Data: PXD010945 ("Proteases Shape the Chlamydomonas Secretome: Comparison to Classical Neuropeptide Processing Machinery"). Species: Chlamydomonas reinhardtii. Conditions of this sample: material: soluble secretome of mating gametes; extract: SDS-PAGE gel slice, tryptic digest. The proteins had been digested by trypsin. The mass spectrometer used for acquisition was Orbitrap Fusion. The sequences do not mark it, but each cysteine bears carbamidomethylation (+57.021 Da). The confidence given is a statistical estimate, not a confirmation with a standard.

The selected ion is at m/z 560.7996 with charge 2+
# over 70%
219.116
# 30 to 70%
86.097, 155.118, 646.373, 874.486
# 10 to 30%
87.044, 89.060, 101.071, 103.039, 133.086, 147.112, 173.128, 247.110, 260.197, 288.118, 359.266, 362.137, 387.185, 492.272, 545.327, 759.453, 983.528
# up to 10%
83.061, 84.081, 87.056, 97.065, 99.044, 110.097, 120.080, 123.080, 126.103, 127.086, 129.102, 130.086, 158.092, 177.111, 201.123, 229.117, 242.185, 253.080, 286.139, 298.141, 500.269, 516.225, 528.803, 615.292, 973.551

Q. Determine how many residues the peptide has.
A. Its length is 10 residues.

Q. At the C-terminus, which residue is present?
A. K (lysine).

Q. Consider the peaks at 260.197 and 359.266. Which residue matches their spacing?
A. The difference is 99.069, which corresponds to valine (V), residue mass 99.068.

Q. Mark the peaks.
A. y1 (147.112), y2 (260.197), y3 (359.266), y5 (545.327), y6 (646.373), y7 (759.453), y8 (874.486), y9 (973.551), b2 (247.110), b3 (362.137), y1-H2O (129.102), y1-NH3 (130.086), y2-H2O (242.185), b3-CH4SO (298.141), a2 (219.116), int. DI-CO (201.123), int. DI (229.117), int. GEV (286.139), int. TGE (288.118), int. DITG (387.185), immonium K-NH3 (84.081), immonium L/I (86.097)

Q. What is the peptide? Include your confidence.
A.
  M[Oxidation]VDITGEVLK (confidence 99%)

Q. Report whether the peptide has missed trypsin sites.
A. None were missed.